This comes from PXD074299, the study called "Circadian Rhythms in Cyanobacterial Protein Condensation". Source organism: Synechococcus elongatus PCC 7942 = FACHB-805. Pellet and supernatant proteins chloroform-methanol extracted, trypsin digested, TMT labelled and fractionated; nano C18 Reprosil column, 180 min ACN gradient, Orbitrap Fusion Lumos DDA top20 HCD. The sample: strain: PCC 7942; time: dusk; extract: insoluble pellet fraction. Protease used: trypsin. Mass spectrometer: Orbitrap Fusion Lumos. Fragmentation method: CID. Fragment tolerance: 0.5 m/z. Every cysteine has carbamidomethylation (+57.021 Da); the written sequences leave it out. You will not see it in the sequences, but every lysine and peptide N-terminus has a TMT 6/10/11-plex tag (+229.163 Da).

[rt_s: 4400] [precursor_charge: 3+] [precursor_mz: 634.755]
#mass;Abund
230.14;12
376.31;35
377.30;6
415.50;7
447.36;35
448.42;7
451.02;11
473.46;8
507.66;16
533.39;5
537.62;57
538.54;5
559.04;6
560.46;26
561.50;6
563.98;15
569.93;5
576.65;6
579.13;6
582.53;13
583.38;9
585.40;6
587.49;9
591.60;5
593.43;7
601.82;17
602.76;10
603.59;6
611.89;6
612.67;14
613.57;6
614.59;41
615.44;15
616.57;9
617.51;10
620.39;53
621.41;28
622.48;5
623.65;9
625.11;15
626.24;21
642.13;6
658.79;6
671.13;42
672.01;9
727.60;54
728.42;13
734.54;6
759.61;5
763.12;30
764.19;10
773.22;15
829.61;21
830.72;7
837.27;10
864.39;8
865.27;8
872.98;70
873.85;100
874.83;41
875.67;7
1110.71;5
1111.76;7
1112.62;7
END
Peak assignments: 376.31 (y1), 377.30 (y1 isotope), 415.50 (b3 2+), 451.02 (b4 2+), 507.66 (b5 2+), 537.62 (y7 2+), 563.98 (b6 2+), 587.49 (b1), 601.82 (y8 2+), 620.39 (y3), 621.41 (y3 isotope), 642.13 (b7 2+), 658.79 (y9 2+), 829.61 (b3), 830.72 (b3 isotope)
Best match: KIEAIIRPFK (99%)
Mods: only the fixed ones
Monoisotopic mass: 1901.2435 Da
Intensity explained: 27%
Bond coverage: 8 of 9
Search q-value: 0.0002
Taxon: Synechococcus elongatus
Measured neutral mass: 1901.243 Da
Order not shown by the fragments: P8-F9